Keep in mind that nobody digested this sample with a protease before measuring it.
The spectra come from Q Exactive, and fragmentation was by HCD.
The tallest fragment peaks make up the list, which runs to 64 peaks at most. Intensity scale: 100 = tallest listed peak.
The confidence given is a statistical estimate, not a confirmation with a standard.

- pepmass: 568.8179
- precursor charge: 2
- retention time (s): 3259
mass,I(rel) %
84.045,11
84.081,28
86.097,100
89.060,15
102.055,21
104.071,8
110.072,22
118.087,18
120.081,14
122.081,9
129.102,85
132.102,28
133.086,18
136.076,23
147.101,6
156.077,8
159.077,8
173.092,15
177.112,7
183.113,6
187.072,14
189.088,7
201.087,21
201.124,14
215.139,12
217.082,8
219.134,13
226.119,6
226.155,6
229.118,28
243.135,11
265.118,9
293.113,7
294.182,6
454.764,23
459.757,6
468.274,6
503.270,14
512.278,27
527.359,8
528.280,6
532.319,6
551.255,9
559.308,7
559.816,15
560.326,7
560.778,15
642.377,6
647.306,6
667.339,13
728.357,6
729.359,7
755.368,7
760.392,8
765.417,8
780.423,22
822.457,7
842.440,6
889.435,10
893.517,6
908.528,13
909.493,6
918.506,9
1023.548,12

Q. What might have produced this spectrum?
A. LDKIRYESL
Confidence: 99%
Alternative assignments: none close

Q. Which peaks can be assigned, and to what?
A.
* 84.045 = immonium E-H2O
* 84.081 = immonium K-NH3
* 86.097 = immonium L/I
* 102.055 = immonium E
* 132.102 = y1
* 136.076 = immonium Y
* 201.124 = a2
* 219.134 = y2
* 229.118 = b2
* 454.764 = y7^2
* 459.757 = b7^2
* 503.270 = b8^2
* 512.278 = y8^2
* 559.816 = parent-H2O^2
* 667.339 = y5
* 780.423 = y6
* 908.528 = y7
* 918.506 = b7
* 1023.548 = y8

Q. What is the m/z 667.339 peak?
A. m/z: 667.339 | Ion: y5 | Description: the last 5 residues (RYESL), charge 1+

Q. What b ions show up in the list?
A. b2, b7 and b8.

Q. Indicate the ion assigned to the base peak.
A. Peak m/z 86.097 -> immonium L/I: the immonium ion of leucine or isoleucine.